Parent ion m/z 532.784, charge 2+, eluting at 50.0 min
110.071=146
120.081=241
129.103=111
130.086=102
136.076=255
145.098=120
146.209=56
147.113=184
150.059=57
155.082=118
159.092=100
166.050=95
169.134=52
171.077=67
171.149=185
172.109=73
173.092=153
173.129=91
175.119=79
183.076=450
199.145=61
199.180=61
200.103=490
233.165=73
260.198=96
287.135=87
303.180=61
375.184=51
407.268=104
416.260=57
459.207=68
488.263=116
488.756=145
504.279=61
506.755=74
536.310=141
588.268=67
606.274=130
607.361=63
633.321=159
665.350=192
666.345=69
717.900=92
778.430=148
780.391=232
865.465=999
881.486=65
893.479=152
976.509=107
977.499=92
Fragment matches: 147.11 is y1 +K, 260.20 is y2 +I, 407.27 is y3 +F, 536.31 is y4 +E, 665.35 is y5 +E, 778.43 is y6 +L, 865.47 is y7 +S, 200.10 is b2 +AQ, 287.14 is b3 +S, 129.10 is y1-H2O, 130.09 is y1-NH3, 976.51 is y8-NH3, 488.26 is y8-H2O(2+), 488.76 is y8-NH3(2+), 183.08 is b2-NH3, 172.11 is a2, 459.21 is internal SLEE, 120.08 is Imm-F
Peptide matches:
#1 AQSLEEFIK 99%
Elemental formula: C48H77N11O16 | Bonds covered: 7 of 8 | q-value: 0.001 | Order not shown by the fragments: A1-Q2
Apparently also in the isolation window: TALFEEISR, charge 2, m/z 533.28; its peaks: 173.09 is b2, 175.12 is y1, 504.28 is y4, 633.32 is y5, 780.39 is y6, 893.48 is y7

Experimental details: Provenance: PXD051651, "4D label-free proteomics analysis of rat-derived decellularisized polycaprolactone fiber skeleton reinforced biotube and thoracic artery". The sample material stems from Rattus norvegicus. Recorded for this sample: material: decellularized polycaprolactone fiber reinforced biotube. Protease used: trypsin. Spectra from Orbitrap Fusion, fragmentation method HCD.